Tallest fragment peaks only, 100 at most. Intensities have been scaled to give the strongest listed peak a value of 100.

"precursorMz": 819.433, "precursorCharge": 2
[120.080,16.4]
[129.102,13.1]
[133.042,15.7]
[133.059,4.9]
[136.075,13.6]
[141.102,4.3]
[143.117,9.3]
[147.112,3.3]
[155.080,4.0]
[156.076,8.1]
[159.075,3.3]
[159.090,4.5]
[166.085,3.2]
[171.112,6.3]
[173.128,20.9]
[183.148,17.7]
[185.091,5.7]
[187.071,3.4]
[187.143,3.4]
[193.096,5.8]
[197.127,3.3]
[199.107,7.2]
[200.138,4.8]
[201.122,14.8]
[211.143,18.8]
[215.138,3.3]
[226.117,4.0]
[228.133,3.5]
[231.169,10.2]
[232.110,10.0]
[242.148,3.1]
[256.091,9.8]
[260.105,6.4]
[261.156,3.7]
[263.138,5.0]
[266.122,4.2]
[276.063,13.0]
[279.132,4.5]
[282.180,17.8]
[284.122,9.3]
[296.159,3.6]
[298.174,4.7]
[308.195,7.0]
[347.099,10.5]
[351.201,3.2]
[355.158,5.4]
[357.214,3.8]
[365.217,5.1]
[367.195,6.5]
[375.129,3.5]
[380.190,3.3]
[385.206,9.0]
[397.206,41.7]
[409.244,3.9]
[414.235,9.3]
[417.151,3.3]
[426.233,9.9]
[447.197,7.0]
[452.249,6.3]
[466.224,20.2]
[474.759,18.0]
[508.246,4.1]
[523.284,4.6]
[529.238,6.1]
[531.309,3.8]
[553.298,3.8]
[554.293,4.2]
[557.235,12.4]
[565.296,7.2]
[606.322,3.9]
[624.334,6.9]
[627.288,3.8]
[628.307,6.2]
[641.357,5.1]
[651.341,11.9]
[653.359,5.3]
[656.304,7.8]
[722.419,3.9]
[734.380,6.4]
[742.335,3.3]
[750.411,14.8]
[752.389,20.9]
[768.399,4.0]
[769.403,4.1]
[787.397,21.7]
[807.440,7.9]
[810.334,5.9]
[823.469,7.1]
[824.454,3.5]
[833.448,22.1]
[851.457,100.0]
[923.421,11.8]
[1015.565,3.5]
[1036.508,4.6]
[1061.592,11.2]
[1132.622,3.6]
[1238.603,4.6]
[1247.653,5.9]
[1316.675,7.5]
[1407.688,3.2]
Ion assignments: [(133.042, "immonium C(cam)"), (171.112, "a2"), (199.107, "b2"), (231.169, "y2"), (282.180, "int(PLA)"), (296.159, "b3"), (308.195, "int(PPL)"), (347.099, "int(ADC[+57.0215])"), (365.217, "int(PPLG)"), (375.129, "int(DC[+57.0215]V)"), (397.206, "int(PLAD)"), (409.244, "b4"), (426.233, "int(PLGSA)"), (452.249, "int(PPLGS)"), (523.284, "int(PPLGSA)"), (553.298, "b6"), (554.293, "int(PLGSAQ)"), (557.235, "int(PLADC[+57.0215])"), (606.322, "b7-H2O"), (624.334, "b7"), (656.304, "int(PLADC[+57.0215]V)"), (734.380, "b8-H2O"), (752.389, "b8"), (787.397, "y7"), (823.469, "a9"), (833.448, "b9-H2O"), (851.457, "b9"), (1061.592, "b11"), (1132.622, "b12"), (1247.653, "b13"), (1407.688, "b14")]
Assignment: TPPLGSAQVPLADC[+57.0215]VL (99%)
Monoisotopic mass: 1636.8494 Da; Precursor neutral mass: 1636.851 Da

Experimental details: Digestion protease: trypsin. Method used for fragmentation: HCD.